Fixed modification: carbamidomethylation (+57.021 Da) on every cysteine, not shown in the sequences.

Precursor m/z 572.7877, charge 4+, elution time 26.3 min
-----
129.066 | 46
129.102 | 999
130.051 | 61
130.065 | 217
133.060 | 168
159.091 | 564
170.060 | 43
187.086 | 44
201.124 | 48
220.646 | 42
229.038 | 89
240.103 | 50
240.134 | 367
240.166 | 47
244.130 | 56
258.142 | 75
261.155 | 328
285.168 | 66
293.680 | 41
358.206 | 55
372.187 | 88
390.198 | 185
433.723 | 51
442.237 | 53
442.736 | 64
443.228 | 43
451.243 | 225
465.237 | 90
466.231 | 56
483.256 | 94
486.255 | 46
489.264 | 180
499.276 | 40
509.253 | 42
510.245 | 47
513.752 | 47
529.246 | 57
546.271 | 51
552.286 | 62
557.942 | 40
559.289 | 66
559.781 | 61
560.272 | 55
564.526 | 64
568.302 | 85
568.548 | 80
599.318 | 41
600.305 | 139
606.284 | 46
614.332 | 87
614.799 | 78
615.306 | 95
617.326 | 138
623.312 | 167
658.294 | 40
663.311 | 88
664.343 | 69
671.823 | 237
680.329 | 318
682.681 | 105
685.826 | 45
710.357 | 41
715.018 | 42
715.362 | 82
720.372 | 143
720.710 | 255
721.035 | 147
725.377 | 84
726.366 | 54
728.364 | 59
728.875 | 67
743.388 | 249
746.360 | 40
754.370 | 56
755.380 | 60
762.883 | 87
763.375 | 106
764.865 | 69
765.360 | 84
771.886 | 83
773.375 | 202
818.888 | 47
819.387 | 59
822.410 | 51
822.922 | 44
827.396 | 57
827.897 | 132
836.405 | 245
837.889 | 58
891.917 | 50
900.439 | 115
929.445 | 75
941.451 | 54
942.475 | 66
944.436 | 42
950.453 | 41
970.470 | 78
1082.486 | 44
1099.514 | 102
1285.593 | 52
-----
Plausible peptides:
* KKDLEEWNQRQSEQVEKN (very strong)
Modifications: none; Monoisotopic mass: 2287.1193 Da; Intensity explained: 63%; Backbone bonds with an ion: 14 of 17; Protein: Clathrin light chain B (CLTB, P09497); Species: Homo sapiens; Precursor neutral mass: 2287.122 Da
Peak assignments: 133.06 y1, 261.16 y2, 390.20 y3, 489.26 y4, 617.33 y5, 746.36 y6, 559.29 y9 2+, 623.31 y10 2+, 680.33 y11 2+, 773.38 y12 2+, 837.89 y13 2+, 129.10 b2 2+, 743.39 b6, 465.24 b7 2+, 664.34 b10 2+, 443.23 b10 3+, 728.36 b11 2+, 771.89 b12 2+, 836.41 b13 2+, 557.94 b13 3+, 900.44 b14 2+, 244.13 y2-NH3, 372.19 y3-H2O, 187.09 y3-NH3 2+, 599.32 y5-H2O, 600.31 y5-NH3, 944.44 y8-NH3, 614.80 y10-NH3 2+, 671.82 y11-NH3 2+, 764.87 y12-NH3 2+, 950.45 y15-NH3 2+, 725.38 b6-H2O, 726.37 b6-NH3, 513.75 b8-NH3 2+, 762.88 b12-H2O 2+, 763.38 b12-NH3 2+, 827.40 b13-H2O 2+, 827.90 b13-NH3 2+, 891.92 b14-NH3 2+, 941.45 b15-NH3 2+, 240.13 int. EK-H2O, 258.14 int. EK, 285.17 int. QR, 486.26 int. KDLE, 159.09 imm. W, 615.31 y10-NH3 2+ isotope

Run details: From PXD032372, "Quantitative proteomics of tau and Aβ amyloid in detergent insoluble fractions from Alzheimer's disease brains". The sample under study is from Homo sapiens. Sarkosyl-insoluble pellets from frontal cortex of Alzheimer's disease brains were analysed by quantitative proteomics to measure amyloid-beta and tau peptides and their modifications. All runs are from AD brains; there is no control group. The sample: material: frontal cortex; clinical group: Alzheimer's disease. Peptides were produced with Lys-N as the protease. The instrument in this experiment was Orbitrap Eclipse; ions were fragmented by HCD.